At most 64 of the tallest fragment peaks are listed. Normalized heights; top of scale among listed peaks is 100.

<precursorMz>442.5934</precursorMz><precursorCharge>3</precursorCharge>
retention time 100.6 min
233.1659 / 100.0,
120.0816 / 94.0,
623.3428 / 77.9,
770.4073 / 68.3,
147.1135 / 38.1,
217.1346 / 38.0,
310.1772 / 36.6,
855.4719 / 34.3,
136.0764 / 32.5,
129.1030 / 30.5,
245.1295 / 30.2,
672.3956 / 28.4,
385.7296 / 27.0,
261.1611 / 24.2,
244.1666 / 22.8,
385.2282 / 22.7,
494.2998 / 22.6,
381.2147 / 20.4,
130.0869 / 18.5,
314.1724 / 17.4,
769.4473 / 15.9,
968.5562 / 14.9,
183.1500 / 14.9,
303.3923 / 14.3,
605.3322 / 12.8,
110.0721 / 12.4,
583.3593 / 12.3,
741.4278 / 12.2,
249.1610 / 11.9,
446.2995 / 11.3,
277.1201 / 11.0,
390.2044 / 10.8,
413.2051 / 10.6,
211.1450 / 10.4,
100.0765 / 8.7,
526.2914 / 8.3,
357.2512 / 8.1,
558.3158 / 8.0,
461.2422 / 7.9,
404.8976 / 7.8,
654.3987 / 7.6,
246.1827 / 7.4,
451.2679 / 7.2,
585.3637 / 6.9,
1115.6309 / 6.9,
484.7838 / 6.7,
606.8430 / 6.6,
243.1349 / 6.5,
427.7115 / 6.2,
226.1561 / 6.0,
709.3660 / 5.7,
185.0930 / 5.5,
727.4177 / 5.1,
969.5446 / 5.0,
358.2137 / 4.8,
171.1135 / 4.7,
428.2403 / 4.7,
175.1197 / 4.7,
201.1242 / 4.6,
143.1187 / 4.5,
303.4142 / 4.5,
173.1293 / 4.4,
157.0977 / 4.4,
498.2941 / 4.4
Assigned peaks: 147.1135 [y1]; 246.1827 [y2]; 446.2995 [y4]; 583.3593 [y5]; 654.3987 [y6]; 741.4278 [y7]; 855.4719 [y8]; 428.2403 [y8^2]; 968.5562 [y9]; 484.7838 [y9^2]; 1115.6309 [y10]; 558.3158 [y10^2]; 606.8430 [y11^2]; 404.8976 [y11^3]; 211.1450 [b2]; 358.2137 [b3]; 129.1030 [y1-H2O]; 130.0869 [y1-NH3]; 183.1500 [a2]; 110.0721 [immonium H]; 120.0816 [immonium F]
Possible peptides: {"IPFINSAHSLVK": "99%"}
PTMs: none | Elemental formula: C62H100N16O16 | Theoretical neutral mass: 1324.7503 Da | Mass error: +6.1 ppm | Matched intensity: 32% | Bonds covered: 10 of 11 | Precursor neutral mass: 1324.758 Da

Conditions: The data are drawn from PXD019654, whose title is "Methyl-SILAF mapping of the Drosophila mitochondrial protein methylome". organism=Drosophila melanogaster. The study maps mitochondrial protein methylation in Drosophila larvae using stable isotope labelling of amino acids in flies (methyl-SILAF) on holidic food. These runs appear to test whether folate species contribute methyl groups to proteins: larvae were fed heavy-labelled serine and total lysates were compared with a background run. For digestion, trypsin was used. Fragmentation | HCD.